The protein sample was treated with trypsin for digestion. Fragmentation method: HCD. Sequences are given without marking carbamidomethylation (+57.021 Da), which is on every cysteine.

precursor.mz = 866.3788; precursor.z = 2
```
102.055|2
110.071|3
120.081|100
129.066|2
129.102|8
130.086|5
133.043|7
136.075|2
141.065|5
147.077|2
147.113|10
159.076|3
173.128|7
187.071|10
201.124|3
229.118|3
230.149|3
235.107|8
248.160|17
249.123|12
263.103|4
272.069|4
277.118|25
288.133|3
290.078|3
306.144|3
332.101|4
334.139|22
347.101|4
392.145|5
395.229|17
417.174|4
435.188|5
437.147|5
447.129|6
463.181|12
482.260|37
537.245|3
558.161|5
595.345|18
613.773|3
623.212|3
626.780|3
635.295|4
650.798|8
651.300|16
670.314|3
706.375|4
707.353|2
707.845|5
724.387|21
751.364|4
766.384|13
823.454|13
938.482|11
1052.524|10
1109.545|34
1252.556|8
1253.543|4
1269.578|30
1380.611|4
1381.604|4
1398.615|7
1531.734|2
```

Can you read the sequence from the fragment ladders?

Precursor at m/z 866.3788 and 2+, hence neutral mass 1730.743 Da.

From a start of water plus a proton (19.018), the y ions read from the C-terminal end:
y1 147.113: +128.095 = K
y2 248.160: +101.047 = T
y3 395.229: +147.069 = F
y4 482.260: +87.031 = S
y5 595.345: +113.085 = L/I
y6 724.387: +129.042 = E
y7 823.454: +99.067 = V
y8 938.482: +115.028 = D
y9 1052.524: +114.042 = N
y10 1109.545: +57.021 = G
y11 1269.578: +160.033 = C(+57.02)
y12 1398.615: +129.037 = E
Gap from the last y ion to MH+: 333.14 = tentatively F + W, order unknown

b-ion series, N-terminus onward, starting at 1.007 (a proton):
b ion 187.071: +186.064 = tentatively W, or A + D, or E + G, order unknown
b ion 334.139: +147.068 = F
b ion 463.181: +129.042 = E
b ion 623.212: +160.031 = C(+57.02)

These singly charged ions give only part of the sequence: <186.064>FECGNDVELSFTK. L stands for leucine or isoleucine, which have the same mass.

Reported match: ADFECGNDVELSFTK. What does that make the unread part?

AD accounts for the 186.064 gap (calc. 186.064).
Total: 1730.746 Da calculated, 1730.743 Da from the precursor.

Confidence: 99%
Labelled peaks:
102.055  imm(E)
120.081  imm(F)
129.102  y1-H2O
130.086  y1-NH3
133.043  imm(C(cam))
147.113  y1
159.076  a2
173.128  internal LS-CO
187.071  b2
201.124  internal LS
229.118  internal VE
230.149  y2-H2O
235.107  internal SF
248.160  y2
249.123  internal FT
263.103  internal DF
272.069  internal EC-H2O
277.118  internal FE
290.078  internal EC
306.144  a3
332.101  internal CGN
334.139  b3
347.101  internal ECG
392.145  internal DFE
395.229  y3
435.188  a4
437.147  internal FEC
447.129  internal CGND
463.181  b4
482.260  y4
595.345  y5
623.212  b5
626.780  y11-NH3^2
635.295  y11^2
706.375  y6-H2O
707.353  y6-NH3
724.387  y6
823.454  y7
938.482  y8
1052.524  y9
1109.545  y10
1252.556  y11-NH3
1269.578  y11
1380.611  y12-H2O
1381.604  y12-NH3
1398.615  y12